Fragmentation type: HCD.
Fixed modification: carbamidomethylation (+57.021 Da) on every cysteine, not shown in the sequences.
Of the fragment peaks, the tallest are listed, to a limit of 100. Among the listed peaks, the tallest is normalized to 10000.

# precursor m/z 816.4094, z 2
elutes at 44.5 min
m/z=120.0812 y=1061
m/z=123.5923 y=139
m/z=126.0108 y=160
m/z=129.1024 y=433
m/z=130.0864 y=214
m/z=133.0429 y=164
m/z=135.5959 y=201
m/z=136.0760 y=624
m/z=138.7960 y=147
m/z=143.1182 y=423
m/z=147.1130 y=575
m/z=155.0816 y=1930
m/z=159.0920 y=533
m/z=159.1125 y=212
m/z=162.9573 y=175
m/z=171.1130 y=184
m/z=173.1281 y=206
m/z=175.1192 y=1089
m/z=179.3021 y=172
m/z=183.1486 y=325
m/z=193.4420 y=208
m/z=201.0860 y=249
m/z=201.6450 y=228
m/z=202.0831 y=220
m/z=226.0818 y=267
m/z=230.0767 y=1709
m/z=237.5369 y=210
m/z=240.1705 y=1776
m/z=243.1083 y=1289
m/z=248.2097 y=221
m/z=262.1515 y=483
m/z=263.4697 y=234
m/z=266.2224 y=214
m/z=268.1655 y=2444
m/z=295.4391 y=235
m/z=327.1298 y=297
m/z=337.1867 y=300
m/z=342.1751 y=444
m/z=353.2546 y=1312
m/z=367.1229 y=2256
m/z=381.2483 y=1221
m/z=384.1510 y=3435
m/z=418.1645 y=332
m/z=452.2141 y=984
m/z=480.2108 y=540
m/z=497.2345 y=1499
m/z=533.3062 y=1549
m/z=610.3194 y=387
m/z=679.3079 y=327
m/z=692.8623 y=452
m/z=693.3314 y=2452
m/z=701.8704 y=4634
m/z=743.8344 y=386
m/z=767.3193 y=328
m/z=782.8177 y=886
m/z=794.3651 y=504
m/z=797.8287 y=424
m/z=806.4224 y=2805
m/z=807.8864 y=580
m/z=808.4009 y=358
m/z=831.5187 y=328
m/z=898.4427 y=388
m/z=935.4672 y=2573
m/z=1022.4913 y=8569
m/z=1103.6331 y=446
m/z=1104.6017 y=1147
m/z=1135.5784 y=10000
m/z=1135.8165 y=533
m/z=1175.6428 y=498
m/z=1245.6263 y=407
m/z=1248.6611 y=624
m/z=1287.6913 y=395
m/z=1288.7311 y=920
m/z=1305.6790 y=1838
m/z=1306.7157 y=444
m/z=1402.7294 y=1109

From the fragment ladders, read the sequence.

Precursor at m/z 816.4094 and 2+, hence neutral mass 1630.804 Da.

Starting from water plus a proton (19.018), the y series reads from the C-terminus:
y1 175.1192: +156.1014 = R
y2 262.1515: +87.0323 = S
y(n) 533.3062: +271.1547 = a stretch that the mass alone does not identify
y(n) 693.3314: +160.0252 = C(+57.02)
y(n) 806.4224: +113.0910 = L/I
y(n) 935.4672: +129.0448 = E
y(n) 1022.4913: +87.0241 = S
y(n) 1135.5784: +113.0871 = L/I
y(n) 1248.6611: +113.0827 = L/I
y(n) 1305.6790: +57.0179 = G
y(n) 1402.7294: +97.0504 = P
The whole peptide (MH+) lies 229.08 above the last y ion, matching a gap that fits D + N (order open)

The b ladder begins at 1.007 (a proton) and is read from the N-terminus:
b2 230.0767: +229.0694 = a gap that fits D + N (order open)
b3 327.1298: +97.0531 = P
b4 384.1510: +57.0212 = G
b5 497.2345: +113.0835 = L/I
b6 610.3194: +113.0849 = L/I

Combined: <gap 229.0694>PGLLSELC<gap 271.1547>SR. These steps give only the mass of each gap. L = Leu or Ile.

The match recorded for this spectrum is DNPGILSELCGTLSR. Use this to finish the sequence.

DN weighs 229.070, for the gap of 229.0694.
GTL weighs 271.153, for the gap of 271.1547.
Peptide mass: 1630.798 Da (calculated).

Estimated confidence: secure, 99%
Peak assignments: 1135.5784 y10 | 1022.4913 y9 | 701.8704 y13²⁺ | 384.1510 b4 | 806.4224 y7 | 935.4672 y8 | 693.3314 y6 | 268.1655 internal PGI | 367.1229 b4-NH3 | 155.0816 internal PG | 1305.6790 y12 | 230.0767 b2 | 533.3062 y5 | 497.2345 b5 | 381.2483 internal PGIL | 1402.7294 y13 | 175.1192 y1 | 1248.6611 y11 | 807.8864 precursor-NH3²⁺ | 480.2108 b5-NH3 | 262.1515 y2 | 692.8623 y13-H2O²⁺ | 143.1182 internal GI-CO | 610.3194 b6 | 327.1298 b3 | 202.0831 a2 | 171.1130 internal GI | 133.0429 imm. C(cam)